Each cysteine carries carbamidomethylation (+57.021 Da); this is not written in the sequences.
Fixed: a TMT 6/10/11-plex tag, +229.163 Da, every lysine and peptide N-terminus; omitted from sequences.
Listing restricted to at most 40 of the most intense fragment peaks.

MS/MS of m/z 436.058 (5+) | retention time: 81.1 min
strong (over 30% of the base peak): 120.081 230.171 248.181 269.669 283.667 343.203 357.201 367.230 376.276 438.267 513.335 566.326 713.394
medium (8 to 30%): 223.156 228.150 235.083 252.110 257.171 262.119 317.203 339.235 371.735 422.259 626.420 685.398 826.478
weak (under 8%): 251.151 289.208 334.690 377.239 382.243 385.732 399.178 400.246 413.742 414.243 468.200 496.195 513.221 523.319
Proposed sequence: HAQFLLVNFNHIHK [0.99]
Chemical formula: C97[13C]8H160N26[15N]2O22
Calculated mass: 2175.2471 Da
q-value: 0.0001
Species: Mus musculus
Residues the ladder does not order: L6-N10
Labelled peaks: 283.667 b3^2, 120.081 imm(F), 513.335 y2, 230.171 tag ion, 566.326 b3, 357.201 b4^2, 376.276 y1, 713.394 b4, 438.267 b2, 367.230 b1, 626.420 y3, 252.110 internal NH, 826.478 b5, 685.398 a4, 257.171 y2^2, 223.156 internal HI-CO, 339.235 a1, 262.119 internal NF, 399.178 internal FNH, 251.151 internal HI, 414.243 b5^2 isotope, 413.742 b5^2, 382.243 y4^2, 513.221 internal NFNH

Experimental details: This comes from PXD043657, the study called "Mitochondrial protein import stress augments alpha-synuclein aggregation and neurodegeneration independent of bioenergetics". The specimen is from Mus musculus. Sample details: material: spinal cord, Triton X-100 insoluble fraction; extract: 0.5% Triton X-100 insoluble fraction. For digestion, trypsin was used. Acquired on Orbitrap Fusion Lumos.